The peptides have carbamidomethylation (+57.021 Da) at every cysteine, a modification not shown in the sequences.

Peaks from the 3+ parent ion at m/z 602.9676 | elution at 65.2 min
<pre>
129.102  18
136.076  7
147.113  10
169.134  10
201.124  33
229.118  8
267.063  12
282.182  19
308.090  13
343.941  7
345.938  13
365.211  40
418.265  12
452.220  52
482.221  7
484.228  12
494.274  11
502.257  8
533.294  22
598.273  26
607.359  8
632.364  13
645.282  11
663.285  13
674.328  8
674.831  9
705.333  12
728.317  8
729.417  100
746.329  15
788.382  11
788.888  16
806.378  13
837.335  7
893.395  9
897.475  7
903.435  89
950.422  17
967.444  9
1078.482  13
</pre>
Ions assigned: 147.113 y1; 418.265 y4; 533.294 y5; 632.364 y6; 729.417 y7; 365.211 y7^2+; 482.221 b4; 645.282 b5; 746.329 b6; 893.395 b7; 950.422 b8; 1078.482 b9; 129.102 y1-H2O; 201.124 y4-NH3^2+; 897.475 y9-NH3; 728.317 b6-H2O; 136.076 immonium Y
Rank 1: ICAHYTFGQPVDGTLK (prob. 99%)
Modified residues: only the fixed ones; Matched intensity: 47%; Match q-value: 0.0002; Neutral mass: 1805.881 Da; Order taken from the database: I1-H4, G13-L15

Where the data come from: Experimental condition: organism: Ixodes scapularis; material: saliva. The proteins were cleaved with trypsin. The measurements were made on Q Exactive.